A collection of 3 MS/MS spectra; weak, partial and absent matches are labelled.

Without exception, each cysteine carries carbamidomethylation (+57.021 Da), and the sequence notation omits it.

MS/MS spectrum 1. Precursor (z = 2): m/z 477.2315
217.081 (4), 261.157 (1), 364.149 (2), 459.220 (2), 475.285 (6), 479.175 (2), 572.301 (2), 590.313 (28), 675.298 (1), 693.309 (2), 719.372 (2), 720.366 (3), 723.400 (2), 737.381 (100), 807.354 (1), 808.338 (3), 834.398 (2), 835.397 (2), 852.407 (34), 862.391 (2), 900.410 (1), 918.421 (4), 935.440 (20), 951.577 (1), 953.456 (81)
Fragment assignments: y2 261.157; y3 475.285; y4 590.313; y5 737.381; y6 852.407; b2 217.081; b3 364.149; b4 479.175; b5 693.309; b6 807.354; y4-H2O 572.301; y5-H2O 719.372; y6-H2O 834.398; b5-H2O 675.298; precursor 953.456
Top hit: TDFDK[hydroxyisobutyryl]NK
Confidence: 0.90
Other possibilities: -
Mods: hydroxyisobutyrylation on K5 | Monoisotopic mass: 952.4502 Da | Precursor error: -1.8 ppm | Precursor neutral mass: 952.448 Da

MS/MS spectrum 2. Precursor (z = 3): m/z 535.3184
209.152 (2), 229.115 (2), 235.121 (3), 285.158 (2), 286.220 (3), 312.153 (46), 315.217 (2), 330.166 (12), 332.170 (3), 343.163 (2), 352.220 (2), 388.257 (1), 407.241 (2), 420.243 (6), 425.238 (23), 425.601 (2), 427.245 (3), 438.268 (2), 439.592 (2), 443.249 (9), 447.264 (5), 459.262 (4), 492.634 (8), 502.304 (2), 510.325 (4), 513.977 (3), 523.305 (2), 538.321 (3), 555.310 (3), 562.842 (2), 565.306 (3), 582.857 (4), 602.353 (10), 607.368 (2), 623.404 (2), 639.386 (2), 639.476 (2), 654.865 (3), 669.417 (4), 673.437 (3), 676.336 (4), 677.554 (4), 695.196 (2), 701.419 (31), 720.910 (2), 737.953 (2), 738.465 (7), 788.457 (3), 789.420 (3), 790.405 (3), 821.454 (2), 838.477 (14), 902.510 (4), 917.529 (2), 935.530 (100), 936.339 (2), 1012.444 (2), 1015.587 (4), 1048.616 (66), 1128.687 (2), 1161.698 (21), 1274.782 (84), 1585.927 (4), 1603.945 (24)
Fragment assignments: y3 388.257; y5 602.353; y6 701.419; y7 838.477; y8 935.530; y9 1048.616; y10 1161.698; y11 1274.782; y11^3 425.601; y12^2 737.953; b2 330.166; b3 443.249; b5 669.417; y7-NH3 821.454; y8-H2O^2 459.262; b2-H2O 312.153; b3-H2O 425.238; b4-H2O 538.321; b12-NH3^2 720.910; precursor 1603.945; int PH 235.121; int DVQ 343.163
Top hit: EK[Lactyl]LILPHVDVQLK
Confidence: 0.75
Other possibilities: -
Precursor neutral mass: 1602.933 Da

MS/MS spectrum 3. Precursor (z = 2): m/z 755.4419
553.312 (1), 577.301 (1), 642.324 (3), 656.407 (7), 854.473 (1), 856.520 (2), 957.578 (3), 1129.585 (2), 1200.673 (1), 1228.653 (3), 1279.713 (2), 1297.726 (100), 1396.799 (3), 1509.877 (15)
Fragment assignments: y6 656.407; y7 856.520; y8 957.578; y10 1200.673; y11 1297.726; y12 1396.799; b5 553.312; b7 854.473; y11-H2O 1279.713; precursor 1509.877; int PGWTK[Lactyl] 642.324
Top hit: LVPGWTK[Lactyl]PITIGR
Confidence: 0.75
Other possibilities: -
Precursor neutral mass: 1508.869 Da

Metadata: The sample analysed here came from Mus musculus. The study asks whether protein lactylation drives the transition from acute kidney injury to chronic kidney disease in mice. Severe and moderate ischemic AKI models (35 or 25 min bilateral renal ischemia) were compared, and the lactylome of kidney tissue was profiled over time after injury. Kidney tissue ground in liquid nitrogen and lysed in 8 M urea with deacetylase inhibitors (NAM, TSA). Proteins reduced with DTT, alkylated with iodoacetamide and digested with trypsin. Lactyl-lysine peptides enriched, analysed by LC-MS/MS on a timsTOF Pro. Cleavage enzyme: trypsin. Mass spectrometer: timsTOF Pro. Fragment peaks have been charge-reduced to 1+ wherever their charge could be determined.